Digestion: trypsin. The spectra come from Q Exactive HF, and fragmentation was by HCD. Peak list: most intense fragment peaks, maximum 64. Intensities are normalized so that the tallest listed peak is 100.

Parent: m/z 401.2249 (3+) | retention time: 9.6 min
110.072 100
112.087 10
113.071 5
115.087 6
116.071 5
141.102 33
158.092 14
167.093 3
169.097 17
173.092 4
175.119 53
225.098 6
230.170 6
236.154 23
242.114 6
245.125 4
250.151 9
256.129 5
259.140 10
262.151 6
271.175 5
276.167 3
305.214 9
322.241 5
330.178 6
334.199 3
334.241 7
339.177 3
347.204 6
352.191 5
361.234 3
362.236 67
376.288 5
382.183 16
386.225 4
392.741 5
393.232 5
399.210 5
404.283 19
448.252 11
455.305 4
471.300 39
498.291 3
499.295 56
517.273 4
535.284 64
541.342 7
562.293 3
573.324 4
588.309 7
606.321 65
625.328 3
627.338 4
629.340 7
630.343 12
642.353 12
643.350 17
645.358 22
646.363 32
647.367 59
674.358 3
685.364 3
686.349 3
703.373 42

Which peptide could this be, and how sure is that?
[+304.2071]-GHPASTATR - 99%

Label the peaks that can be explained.
110.072 -> immonium H, 112.087 -> immonium R-NH3, 141.102 -> PA-CO internal, 158.092 -> y1-NH3, 169.097 -> PA internal, 173.092 -> TA internal, 175.119 -> y1, 250.151 -> b2²⁺, 256.129 -> PAS internal, 259.140 -> y2-NH3, 276.167 -> y2, 305.214 -> tag ion, 330.178 -> y3-NH3, 334.199 -> b4²⁺, 334.241 -> a1, 347.204 -> y3, 352.191 -> y7²⁺, 362.236 -> b1, 448.252 -> y4, 471.300 -> a2, 499.295 -> b2, 517.273 -> y5-H2O, 535.284 -> y5, 588.309 -> y6-H2O, 606.321 -> y6, 685.364 -> y7-H2O, 686.349 -> y7-NH3, 703.373 -> y7

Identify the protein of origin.
Glutathione S-transferase F6 (GSTF6, P42760), residues 8 to 16; it is shared, with other genes numbering 1.